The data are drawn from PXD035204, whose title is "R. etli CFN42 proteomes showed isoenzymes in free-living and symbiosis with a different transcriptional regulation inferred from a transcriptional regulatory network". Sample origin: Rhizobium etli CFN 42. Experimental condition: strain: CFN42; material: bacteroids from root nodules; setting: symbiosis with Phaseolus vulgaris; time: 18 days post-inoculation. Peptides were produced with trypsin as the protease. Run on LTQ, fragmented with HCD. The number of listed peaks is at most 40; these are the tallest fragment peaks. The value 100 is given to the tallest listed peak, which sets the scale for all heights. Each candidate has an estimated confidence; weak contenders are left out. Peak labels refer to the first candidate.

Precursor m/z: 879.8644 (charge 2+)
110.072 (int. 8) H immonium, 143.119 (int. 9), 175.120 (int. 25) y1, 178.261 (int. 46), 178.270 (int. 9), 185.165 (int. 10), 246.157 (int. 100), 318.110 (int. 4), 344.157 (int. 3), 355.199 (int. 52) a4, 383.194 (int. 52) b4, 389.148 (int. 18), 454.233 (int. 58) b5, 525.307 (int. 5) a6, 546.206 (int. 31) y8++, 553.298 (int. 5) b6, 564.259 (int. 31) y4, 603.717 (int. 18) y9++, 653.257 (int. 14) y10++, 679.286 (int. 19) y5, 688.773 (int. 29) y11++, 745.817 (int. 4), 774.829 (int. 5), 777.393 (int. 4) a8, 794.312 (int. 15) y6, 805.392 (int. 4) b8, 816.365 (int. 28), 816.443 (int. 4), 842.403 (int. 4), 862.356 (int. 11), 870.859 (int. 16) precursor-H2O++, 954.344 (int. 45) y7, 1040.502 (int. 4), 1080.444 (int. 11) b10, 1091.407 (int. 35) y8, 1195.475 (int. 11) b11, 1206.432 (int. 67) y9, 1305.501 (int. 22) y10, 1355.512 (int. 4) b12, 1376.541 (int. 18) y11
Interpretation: (pyro)-QTGIAVDHC(cam)DDC(cam)QTR
Conf.: almost certain
Elemental formula: C68H107N23O28S2
Calculated monoisotopic mass: 1757.7097 Da
Explained intensity: 70%
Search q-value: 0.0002
Protein match: Nitrogen fixation protein (RHE_PD00259, Q8KLE6)
Location: 22-36